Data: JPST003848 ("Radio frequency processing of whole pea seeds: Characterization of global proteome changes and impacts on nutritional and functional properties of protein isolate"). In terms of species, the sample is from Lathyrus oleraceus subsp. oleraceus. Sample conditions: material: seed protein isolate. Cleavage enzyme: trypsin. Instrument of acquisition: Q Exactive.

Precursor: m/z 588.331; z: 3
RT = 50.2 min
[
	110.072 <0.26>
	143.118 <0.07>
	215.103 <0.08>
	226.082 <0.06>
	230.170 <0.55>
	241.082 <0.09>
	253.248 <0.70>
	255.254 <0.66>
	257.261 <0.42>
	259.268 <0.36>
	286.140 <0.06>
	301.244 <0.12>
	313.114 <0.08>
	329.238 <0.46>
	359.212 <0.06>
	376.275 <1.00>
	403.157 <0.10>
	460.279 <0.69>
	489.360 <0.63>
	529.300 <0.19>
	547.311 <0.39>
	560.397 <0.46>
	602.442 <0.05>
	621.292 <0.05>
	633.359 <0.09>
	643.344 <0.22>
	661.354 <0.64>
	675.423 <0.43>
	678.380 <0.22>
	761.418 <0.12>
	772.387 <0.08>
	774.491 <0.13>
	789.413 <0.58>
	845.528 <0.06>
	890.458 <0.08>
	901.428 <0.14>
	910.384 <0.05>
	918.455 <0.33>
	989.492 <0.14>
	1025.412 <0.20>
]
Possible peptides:
  [+229.1629]-VMSNQEAVDAIK[+229.1629] (prob. 99%)
Mods: a TMT 6/10/11-plex tag on the N-terminus and a TMT 6/10/11-plex tag on K12 | Chemical formula: C70[13C]8H133N17[15N]2O24S | Calculated mass: 1761.9701 Da | Bond coverage: 11 of 11 | Protein: protein-serine/threonine phosphatase (KIW84_044255, A0A9D4XI04) | Location: 243-254 | Taxon: Pisum sativum | Neutral mass: 1761.971 Da | Order not shown by the fragments: none
Identified fragments: 376.28 = y1, 460.28 = b2, 661.35 = b4, 489.36 = y2, 789.41 = b5, 230.17 = cleaved tag, 329.24 = b1, 560.40 = y3, 675.42 = y4, 547.31 = b3, 918.46 = b6, 643.34 = b4-H2O, 529.30 = b3-H2O, 901.43 = b6-NH3, 989.49 = b7, 774.49 = y5, 761.42 = a5, 301.24 = a1, 633.36 = a4, 215.10 = int. VD, 890.46 = a6, 772.39 = b5-NH3, 286.14 = int. AVD, 845.53 = y6